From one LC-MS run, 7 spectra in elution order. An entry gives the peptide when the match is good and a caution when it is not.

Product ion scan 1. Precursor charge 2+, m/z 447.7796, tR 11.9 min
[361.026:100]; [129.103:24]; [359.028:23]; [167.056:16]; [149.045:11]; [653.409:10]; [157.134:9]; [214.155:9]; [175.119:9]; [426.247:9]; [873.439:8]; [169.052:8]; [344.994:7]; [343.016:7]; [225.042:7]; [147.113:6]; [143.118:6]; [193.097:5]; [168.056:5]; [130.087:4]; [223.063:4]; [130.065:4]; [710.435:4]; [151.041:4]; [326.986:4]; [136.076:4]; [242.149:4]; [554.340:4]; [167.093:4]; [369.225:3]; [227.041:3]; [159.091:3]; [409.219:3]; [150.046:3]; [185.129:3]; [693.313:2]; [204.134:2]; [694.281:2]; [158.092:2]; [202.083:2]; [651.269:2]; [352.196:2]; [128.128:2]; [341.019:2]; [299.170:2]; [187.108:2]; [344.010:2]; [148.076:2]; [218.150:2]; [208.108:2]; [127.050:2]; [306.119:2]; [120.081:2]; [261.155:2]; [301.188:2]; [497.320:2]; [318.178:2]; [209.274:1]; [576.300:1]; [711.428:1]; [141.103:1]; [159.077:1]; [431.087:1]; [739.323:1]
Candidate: AIGVK(cam)PPR
Conf.: low, 45%
Alternative assignments: (cam)-AIGVKPPR, very low, 15%
Observed mass: 893.545 Da
Annotated peaks for the first candidate:
[361.026:100] [?]; [129.103:24] [?]; [359.028:23] [?]; [167.056:16] [?]; [149.045:11] [?]; [653.409:10] [y5]; [157.134:9] [a2]; [214.155:9] [a3]; [175.119:9] [y1]; [426.247:9] [?]; [873.439:8] [?]; [169.052:8] [?]; [344.994:7] [?]; [343.016:7] [?]; [225.042:7] [?]; [147.113:6] [?]; [143.118:6] [?]; [193.097:5] [?]; [168.056:5] [?]; [130.087:4] [?]; [223.063:4] [?]; [130.065:4] [?]; [710.435:4] [y6]; [151.041:4] [?]; [326.986:4] [?]; [136.076:4] [?]; [242.149:4] [b3]; [554.340:4] [y4]; [167.093:4] [?]; [369.225:3] [y3]; [227.041:3] [?]; [159.091:3] [?]; [409.219:3] [?]; [150.046:3] [?]; [185.129:3] [b2]; [693.313:2] [?]; [204.134:2] [?]; [694.281:2] [?]; [158.092:2] [y1-NH3]; [202.083:2] [?]; [651.269:2] [?]; [352.196:2] [y3-NH3]; [128.128:2] [?]; [341.019:2] [?]; [299.170:2] [?]; [187.108:2] [?]; [344.010:2] [?]; [148.076:2] [?]; [218.150:2] [?]; [208.108:2] [?]; [127.050:2] [?]; [306.119:2] [?]; [120.081:2] [?]; [261.155:2] [?]; [301.188:2] [?]; [497.320:2] [?]; [318.178:2] [?]; [209.274:1] [?]; [576.300:1] [?]; [711.428:1] [?]; [141.103:1] [?]; [159.077:1] [?]; [431.087:1] [?]; [739.323:1] [?]

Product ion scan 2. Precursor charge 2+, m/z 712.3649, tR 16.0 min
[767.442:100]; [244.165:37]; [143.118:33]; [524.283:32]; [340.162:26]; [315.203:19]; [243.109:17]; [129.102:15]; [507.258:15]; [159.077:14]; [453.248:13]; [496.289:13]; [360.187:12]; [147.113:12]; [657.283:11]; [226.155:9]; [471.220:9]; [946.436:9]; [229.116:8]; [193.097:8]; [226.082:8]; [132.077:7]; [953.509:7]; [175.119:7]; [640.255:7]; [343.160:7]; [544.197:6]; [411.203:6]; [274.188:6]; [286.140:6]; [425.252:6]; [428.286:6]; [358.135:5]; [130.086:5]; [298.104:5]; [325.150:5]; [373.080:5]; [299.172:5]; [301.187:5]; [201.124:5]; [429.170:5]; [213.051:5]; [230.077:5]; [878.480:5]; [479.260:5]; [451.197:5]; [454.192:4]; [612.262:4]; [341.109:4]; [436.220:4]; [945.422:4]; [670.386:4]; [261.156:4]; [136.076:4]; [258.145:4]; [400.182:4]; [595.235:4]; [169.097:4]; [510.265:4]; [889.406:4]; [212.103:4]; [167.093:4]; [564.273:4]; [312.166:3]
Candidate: no confident match
Observed mass: 1422.715 Da

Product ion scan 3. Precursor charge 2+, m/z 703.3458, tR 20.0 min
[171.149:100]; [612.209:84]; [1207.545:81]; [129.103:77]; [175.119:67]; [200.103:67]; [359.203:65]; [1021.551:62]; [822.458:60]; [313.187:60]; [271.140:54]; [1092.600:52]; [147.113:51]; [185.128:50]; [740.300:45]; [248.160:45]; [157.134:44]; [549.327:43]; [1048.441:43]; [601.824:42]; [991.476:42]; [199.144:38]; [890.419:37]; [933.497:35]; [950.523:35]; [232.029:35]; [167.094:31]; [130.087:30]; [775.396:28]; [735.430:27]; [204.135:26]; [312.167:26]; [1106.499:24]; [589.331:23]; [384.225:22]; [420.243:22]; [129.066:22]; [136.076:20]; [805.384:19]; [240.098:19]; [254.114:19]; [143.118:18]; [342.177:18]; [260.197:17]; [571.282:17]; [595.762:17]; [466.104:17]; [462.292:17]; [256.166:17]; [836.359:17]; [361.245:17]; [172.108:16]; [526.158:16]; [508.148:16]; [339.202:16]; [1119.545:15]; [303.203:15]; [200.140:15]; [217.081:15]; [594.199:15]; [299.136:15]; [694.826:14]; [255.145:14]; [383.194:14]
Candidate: VVTDTDE(cam)TELAR
Conf.: medium, 70%
Observed mass: 1404.677 Da
Annotated peaks:
[171.149:100] [a2]; [612.209:84] [?]; [1207.545:81] [y10]; [129.103:77] [?]; [175.119:67] [y1]; [200.103:67] [?]; [359.203:65] [?]; [1021.551:62] [?]; [822.458:60] [?]; [313.187:60] [?]; [271.140:54] [?]; [1092.600:52] [?]; [147.113:51] [?]; [185.128:50] [?]; [740.300:45] [?]; [248.160:45] [?]; [157.134:44] [?]; [549.327:43] [?]; [1048.441:43] [?]; [601.824:42] [?]; [991.476:42] [y8]; [199.144:38] [b2]; [890.419:37] [y7]; [933.497:35] [?]; [950.523:35] [?]; [232.029:35] [?]; [167.094:31] [?]; [130.087:30] [?]; [775.396:28] [y6]; [735.430:27] [?]; [204.135:26] [?]; [312.167:26] [?]; [1106.499:24] [y9]; [589.331:23] [y5]; [384.225:22] [?]; [420.243:22] [?]; [129.066:22] [?]; [136.076:20] [?]; [805.384:19] [?]; [240.098:19] [?]; [254.114:19] [?]; [143.118:18] [?]; [342.177:18] [?]; [260.197:17] [?]; [571.282:17] [?]; [595.762:17] [y10-NH3++]; [466.104:17] [?]; [462.292:17] [?]; [256.166:17] [?]; [836.359:17] [?]; [361.245:17] [?]; [172.108:16] [?]; [526.158:16] [?]; [508.148:16] [?]; [339.202:16] [?]; [1119.545:15] [?]; [303.203:15] [?]; [200.140:15] [?]; [217.081:15] [?]; [594.199:15] [?]; [299.136:15] [?]; [694.826:14] [precursor-NH3++]; [255.145:14] [?]; [383.194:14] [?]

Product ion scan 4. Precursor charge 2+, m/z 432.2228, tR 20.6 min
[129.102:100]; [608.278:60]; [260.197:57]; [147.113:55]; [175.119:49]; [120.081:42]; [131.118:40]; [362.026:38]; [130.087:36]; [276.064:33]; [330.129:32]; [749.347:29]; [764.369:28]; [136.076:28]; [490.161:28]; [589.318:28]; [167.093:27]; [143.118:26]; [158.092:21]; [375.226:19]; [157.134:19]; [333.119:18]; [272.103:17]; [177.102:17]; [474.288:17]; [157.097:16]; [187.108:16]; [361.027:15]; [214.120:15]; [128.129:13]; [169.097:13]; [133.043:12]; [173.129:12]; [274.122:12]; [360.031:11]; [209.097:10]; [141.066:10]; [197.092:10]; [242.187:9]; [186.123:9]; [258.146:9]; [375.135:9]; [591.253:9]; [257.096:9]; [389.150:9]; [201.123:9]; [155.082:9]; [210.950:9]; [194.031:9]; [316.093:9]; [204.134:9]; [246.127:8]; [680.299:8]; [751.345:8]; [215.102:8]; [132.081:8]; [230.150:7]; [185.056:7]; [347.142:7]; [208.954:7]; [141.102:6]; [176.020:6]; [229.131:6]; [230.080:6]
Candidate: LC(cam)DVDLK via the M+1 peak
Conf.: high, 99%
Formula: C36H63N9O13S | Share of listed intensity explained: 37% | Observed mass: 862.431 Da (M+1 peak)
Annotated peaks:
[129.102:100] [y1-H2O]; [608.278:60] [?]; [260.197:57] [y2]; [147.113:55] [y1]; [175.119:49] [?]; [120.081:42] [?]; [131.118:40] [?]; [362.026:38] [?]; [130.087:36] [y1-NH3]; [276.064:33] [?]; [330.129:32] [int. DVD]; [749.347:29] [y6]; [764.369:28] [?]; [136.076:28] [?]; [490.161:28] [int. C(cam)DVD]; [589.318:28] [y5]; [167.093:27] [?]; [143.118:26] [?]; [158.092:21] [?]; [375.226:19] [y3]; [157.134:19] [?]; [333.119:18] [?]; [272.103:17] [?]; [177.102:17] [?]; [474.288:17] [y4]; [157.097:16] [?]; [187.108:16] [?]; [361.027:15] [?]; [214.120:15] [?]; [128.129:13] [?]; [169.097:13] [?]; [133.043:12] [Imm-C(cam)]; [173.129:12] [?]; [274.122:12] [b2]; [360.031:11] [?]; [209.097:10] [?]; [141.066:10] [?]; [197.092:10] [?]; [242.187:9] [y2-H2O]; [186.123:9] [?]; [258.146:9] [?]; [375.135:9] [int. C(cam)DV]; [591.253:9] [?]; [257.096:9] [?]; [389.150:9] [b3]; [201.123:9] [?]; [155.082:9] [?]; [210.950:9] [?]; [194.031:9] [?]; [316.093:9] [?]; [204.134:9] [?]; [246.127:8] [a2]; [680.299:8] [?]; [751.345:8] [?]; [215.102:8] [?]; [132.081:8] [?]; [230.150:7] [?]; [185.056:7] [?]; [347.142:7] [?]; [208.954:7] [?]; [141.102:6] [?]; [176.020:6] [?]; [229.131:6] [?]; [230.080:6] [?]

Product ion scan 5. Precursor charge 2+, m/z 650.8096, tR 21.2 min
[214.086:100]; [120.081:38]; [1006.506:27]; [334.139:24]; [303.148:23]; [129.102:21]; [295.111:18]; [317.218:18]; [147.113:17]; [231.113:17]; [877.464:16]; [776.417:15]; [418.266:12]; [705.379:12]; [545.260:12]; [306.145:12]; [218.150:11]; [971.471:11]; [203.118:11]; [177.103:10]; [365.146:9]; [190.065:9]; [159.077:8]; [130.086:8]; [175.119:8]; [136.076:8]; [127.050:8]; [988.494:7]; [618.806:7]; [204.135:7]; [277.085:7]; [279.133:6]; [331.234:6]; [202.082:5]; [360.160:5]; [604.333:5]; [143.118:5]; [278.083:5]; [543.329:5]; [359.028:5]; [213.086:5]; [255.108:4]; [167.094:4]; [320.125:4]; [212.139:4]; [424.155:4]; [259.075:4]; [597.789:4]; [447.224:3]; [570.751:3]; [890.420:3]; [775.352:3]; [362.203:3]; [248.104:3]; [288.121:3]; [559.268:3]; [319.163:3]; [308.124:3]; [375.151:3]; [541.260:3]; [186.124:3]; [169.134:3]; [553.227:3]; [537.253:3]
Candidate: FM(ox)ETATE(cam)SLAK
Conf.: fairly high, 90%
Formula: C55H89N13O21S | Share of listed intensity explained: 38% | Observed mass: 1299.605 Da
Annotated peaks:
[214.086:100] [?]; [120.081:38] [Imm-F]; [1006.506:27] [y9]; [334.139:24] [?]; [303.148:23] [?]; [129.102:21] [y1-H2O]; [295.111:18] [b2]; [317.218:18] [?]; [147.113:17] [y1]; [231.113:17] [b2-CH4SO]; [877.464:16] [y8]; [776.417:15] [y7]; [418.266:12] [y4]; [705.379:12] [y6]; [545.260:12] [?]; [306.145:12] [?]; [218.150:11] [y2]; [971.471:11] [?]; [203.118:11] [?]; [177.103:10] [?]; [365.146:9] [?]; [190.065:9] [?]; [159.077:8] [?]; [130.086:8] [y1-NH3]; [175.119:8] [?]; [136.076:8] [?]; [127.050:8] [?]; [988.494:7] [y9-H2O]; [618.806:7] [precursor-CH4SO++]; [204.135:7] [?]; [277.085:7] [?]; [279.133:6] [?]; [331.234:6] [y3]; [202.082:5] [?]; [360.160:5] [?]; [604.333:5] [y5]; [143.118:5] [?]; [278.083:5] [?]; [543.329:5] [?]; [359.028:5] [?]; [213.086:5] [?]; [255.108:4] [?]; [167.094:4] [?]; [320.125:4] [?]; [212.139:4] [?]; [424.155:4] [b3]; [259.075:4] [?]; [597.789:4] [?]; [447.224:3] [?]; [570.751:3] [?]; [890.420:3] [?]; [775.352:3] [?]; [362.203:3] [?]; [248.104:3] [?]; [288.121:3] [?]; [559.268:3] [?]; [319.163:3] [?]; [308.124:3] [?]; [375.151:3] [int. TE(cam)S]; [541.260:3] [?]; [186.124:3] [?]; [169.134:3] [?]; [553.227:3] [?]; [537.253:3] [?]

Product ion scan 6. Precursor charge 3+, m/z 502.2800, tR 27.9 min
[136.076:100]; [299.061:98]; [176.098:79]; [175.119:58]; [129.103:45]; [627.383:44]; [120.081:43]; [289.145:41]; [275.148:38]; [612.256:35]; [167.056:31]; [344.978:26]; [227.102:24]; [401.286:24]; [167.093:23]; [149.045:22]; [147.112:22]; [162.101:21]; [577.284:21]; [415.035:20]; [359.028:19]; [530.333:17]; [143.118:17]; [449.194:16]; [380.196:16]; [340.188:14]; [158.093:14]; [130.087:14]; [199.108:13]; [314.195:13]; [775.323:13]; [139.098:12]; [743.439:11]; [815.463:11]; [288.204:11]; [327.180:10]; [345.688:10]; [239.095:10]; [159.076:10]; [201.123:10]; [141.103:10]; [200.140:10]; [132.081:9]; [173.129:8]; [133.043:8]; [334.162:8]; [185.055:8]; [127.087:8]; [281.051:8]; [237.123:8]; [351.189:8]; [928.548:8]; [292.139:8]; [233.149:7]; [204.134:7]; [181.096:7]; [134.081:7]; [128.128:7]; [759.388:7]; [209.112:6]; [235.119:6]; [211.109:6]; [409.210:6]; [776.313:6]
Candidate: RH(cam)PELSTPELLR
Conf.: low, 40%
Alternative assignments: (cam)-RHPELSTPELLR, very low, 30%
Observed mass: 1503.818 Da
Annotated peaks for the first candidate:
[136.076:100] [?]; [299.061:98] [?]; [176.098:79] [b2++]; [175.119:58] [y1]; [129.103:45] [?]; [627.383:44] [y5]; [120.081:43] [?]; [289.145:41] [b4++]; [275.148:38] [?]; [612.256:35] [?]; [167.056:31] [?]; [344.978:26] [?]; [227.102:24] [?]; [401.286:24] [y3]; [167.093:23] [b2-H2O++]; [149.045:22] [?]; [147.112:22] [?]; [162.101:21] [?]; [577.284:21] [b4]; [415.035:20] [?]; [359.028:19] [?]; [530.333:17] [y4]; [143.118:17] [?]; [449.194:16] [?]; [380.196:16] [b6-H2O++]; [340.188:14] [int. PEL]; [158.093:14] [y1-NH3]; [130.087:14] [?]; [199.108:13] [?]; [314.195:13] [y5++]; [775.323:13] [?]; [139.098:12] [?]; [743.439:11] [?]; [815.463:11] [y7]; [288.204:11] [y2]; [327.180:10] [?]; [345.688:10] [b5++]; [239.095:10] [?]; [159.076:10] [?]; [201.123:10] [?]; [141.103:10] [?]; [200.140:10] [?]; [132.081:9] [?]; [173.129:8] [?]; [133.043:8] [?]; [334.162:8] [b2-NH3]; [185.055:8] [?]; [127.087:8] [?]; [281.051:8] [?]; [237.123:8] [?]; [351.189:8] [b2]; [928.548:8] [y8]; [292.139:8] [?]; [233.149:7] [?]; [204.134:7] [?]; [181.096:7] [?]; [134.081:7] [?]; [128.128:7] [?]; [759.388:7] [b6-H2O]; [209.112:6] [?]; [235.119:6] [?]; [211.109:6] [?]; [409.210:6] [?]; [776.313:6] [?]

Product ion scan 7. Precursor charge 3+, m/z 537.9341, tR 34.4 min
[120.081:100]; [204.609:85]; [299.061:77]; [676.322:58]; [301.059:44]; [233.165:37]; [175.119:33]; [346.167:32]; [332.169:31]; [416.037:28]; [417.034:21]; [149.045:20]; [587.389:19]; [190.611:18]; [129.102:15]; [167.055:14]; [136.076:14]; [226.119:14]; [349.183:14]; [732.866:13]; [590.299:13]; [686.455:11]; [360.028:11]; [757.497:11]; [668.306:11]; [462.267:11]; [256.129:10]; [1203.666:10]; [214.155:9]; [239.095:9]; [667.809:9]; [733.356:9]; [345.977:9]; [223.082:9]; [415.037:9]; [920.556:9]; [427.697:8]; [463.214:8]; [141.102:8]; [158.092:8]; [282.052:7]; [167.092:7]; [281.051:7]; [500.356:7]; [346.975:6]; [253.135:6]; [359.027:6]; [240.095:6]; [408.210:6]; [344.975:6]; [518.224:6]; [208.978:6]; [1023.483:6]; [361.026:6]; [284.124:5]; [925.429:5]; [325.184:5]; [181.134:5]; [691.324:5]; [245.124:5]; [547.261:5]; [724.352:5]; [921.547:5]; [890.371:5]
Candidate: FLGDRD(cam)FNQLSSR
Conf.: medium, 70%
Observed mass: 1610.780 Da
Annotated peaks:
[120.081:100] [Imm-F]; [204.609:85] [?]; [299.061:77] [?]; [676.322:58] [y11++]; [301.059:44] [?]; [233.165:37] [a2]; [175.119:33] [y1]; [346.167:32] [?]; [332.169:31] [?]; [416.037:28] [?]; [417.034:21] [?]; [149.045:20] [?]; [587.389:19] [?]; [190.611:18] [?]; [129.102:15] [?]; [167.055:14] [?]; [136.076:14] [?]; [226.119:14] [?]; [349.183:14] [y3]; [732.866:13] [y12++]; [590.299:13] [y9++]; [686.455:11] [?]; [360.028:11] [?]; [757.497:11] [?]; [668.306:11] [y11-NH3++ iso1]; [462.267:11] [y4]; [256.129:10] [?]; [1203.666:10] [?]; [214.155:9] [?]; [239.095:9] [?]; [667.809:9] [y11-NH3++]; [733.356:9] [?]; [345.977:9] [?]; [223.082:9] [?]; [415.037:9] [?]; [920.556:9] [?]; [427.697:8] [?]; [463.214:8] [?]; [141.102:8] [?]; [158.092:8] [y1-NH3]; [282.052:7] [?]; [167.092:7] [?]; [281.051:7] [?]; [500.356:7] [?]; [346.975:6] [?]; [253.135:6] [?]; [359.027:6] [?]; [240.095:6] [?]; [408.210:6] [?]; [344.975:6] [?]; [518.224:6] [?]; [208.978:6] [?]; [1023.483:6] [y8]; [361.026:6] [?]; [284.124:5] [?]; [925.429:5] [?]; [325.184:5] [?]; [181.134:5] [?]; [691.324:5] [?]; [245.124:5] [y2-NH3]; [547.261:5] [?]; [724.352:5] [y12-NH3++]; [921.547:5] [?]; [890.371:5] [?]

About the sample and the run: Protease for the digest: trypsin. Fragment spectra were generated by HCD and measured on Q Exactive HF.